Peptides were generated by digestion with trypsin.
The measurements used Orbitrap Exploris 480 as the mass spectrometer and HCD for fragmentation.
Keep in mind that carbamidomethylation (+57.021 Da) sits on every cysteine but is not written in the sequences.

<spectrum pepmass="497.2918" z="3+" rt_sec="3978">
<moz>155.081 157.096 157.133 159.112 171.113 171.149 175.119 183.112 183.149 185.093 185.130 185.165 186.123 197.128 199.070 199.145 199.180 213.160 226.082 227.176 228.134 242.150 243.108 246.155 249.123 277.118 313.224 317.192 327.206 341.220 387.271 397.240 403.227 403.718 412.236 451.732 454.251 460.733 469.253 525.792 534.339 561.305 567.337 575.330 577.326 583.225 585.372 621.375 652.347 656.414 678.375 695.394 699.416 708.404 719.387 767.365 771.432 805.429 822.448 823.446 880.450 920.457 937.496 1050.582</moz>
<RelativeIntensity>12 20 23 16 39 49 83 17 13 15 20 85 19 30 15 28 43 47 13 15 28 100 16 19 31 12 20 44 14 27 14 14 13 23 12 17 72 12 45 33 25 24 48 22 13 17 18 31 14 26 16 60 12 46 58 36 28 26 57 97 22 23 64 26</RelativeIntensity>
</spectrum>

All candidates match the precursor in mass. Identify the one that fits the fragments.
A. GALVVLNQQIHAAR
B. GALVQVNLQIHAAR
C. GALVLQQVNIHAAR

Pick A, GALVVLNQQIHAAR. b and y ions matched in the spectrum: 15 for A, 9 for B and 8 for C.

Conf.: 99%
Labelled peaks:
157.133  int. AL-CO
171.149  int. VV-CO
175.119  y1
185.130  int. AL
185.165  int. LV-CO
199.145  int. VV
213.160  int. LV
228.134  int. LN
242.150  b3
243.108  int. NQ
246.155  y2
313.224  a4
317.192  y3
341.220  b4
403.718  y7-NH3++
412.236  y7++
454.251  y4
460.733  y8-NH3++
469.253  y8++
525.792  y9++
567.337  y5
575.330  y10++
678.375  y6-NH3
695.394  y6
708.404  y13-NH3++
823.446  y7
920.457  y8-NH3
937.496  y8
1050.582  y9